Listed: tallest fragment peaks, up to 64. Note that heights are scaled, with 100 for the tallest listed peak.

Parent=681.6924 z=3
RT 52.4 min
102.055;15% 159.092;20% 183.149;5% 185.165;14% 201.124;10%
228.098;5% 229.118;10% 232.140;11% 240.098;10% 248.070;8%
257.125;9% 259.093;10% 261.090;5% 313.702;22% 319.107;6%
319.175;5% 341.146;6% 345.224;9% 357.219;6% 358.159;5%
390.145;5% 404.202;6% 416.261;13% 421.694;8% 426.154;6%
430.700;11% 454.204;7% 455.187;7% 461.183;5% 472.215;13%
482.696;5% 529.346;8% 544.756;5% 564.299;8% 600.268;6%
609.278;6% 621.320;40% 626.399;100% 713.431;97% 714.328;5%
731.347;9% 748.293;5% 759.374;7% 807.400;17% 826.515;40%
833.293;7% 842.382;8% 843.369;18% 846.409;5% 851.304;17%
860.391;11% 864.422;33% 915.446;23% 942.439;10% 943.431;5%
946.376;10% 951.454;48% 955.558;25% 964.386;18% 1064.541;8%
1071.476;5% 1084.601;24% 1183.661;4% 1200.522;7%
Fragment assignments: 102.055 is Imm-E; 201.124 is internal-LS; 229.118 is internal-EV; 232.140 is y2; 259.093 is internal-EE; 313.702 is y6 2+; 345.224 is y3; 357.219 is y7 2+; 358.159 is internal-EVE; 416.261 is y4; 421.694 is b7-H2O 2+; 430.700 is b7 2+; 529.346 is y5; 544.756 is b9 2+; 600.268 is b10-H2O 2+; 609.278 is b10 2+; 626.399 is y6; 713.431 is y7; 714.328 is b6-NH3; 731.347 is b6; 826.515 is y8; 842.382 is b7-H2O; 843.369 is b7-NH3; 860.391 is b7; 942.439 is b8-NH3; 955.558 is y9; 1071.476 is b9-NH3; 1084.601 is y10; 1183.661 is y11; 1200.522 is b10-NH3
Suggested sequence: SPDRKM(ox)EVEELSPLALGR 98%
Mods: oxidation on M6; Formula: C86H147N25O30S; Calculated monoisotopic mass: 2042.0466 Da; Cleavages seen: 11 of 17; Protein match: M-phase inducer phosphatase 2 (CDC25B, P30305); Location: 238-255; Protein's organism: Homo sapiens; Measured neutral mass: 2042.055 Da; Stretches of unproven order: S1-M6, G17-R18

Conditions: Organism: Homo sapiens. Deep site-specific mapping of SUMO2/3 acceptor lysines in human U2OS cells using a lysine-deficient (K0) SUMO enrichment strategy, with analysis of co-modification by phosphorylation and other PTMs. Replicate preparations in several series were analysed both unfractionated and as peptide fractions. Experimental condition: strain: U2OS; material: cells; method: Q Exactive HF; fraction: F3. Note that fragmentation was by HCD.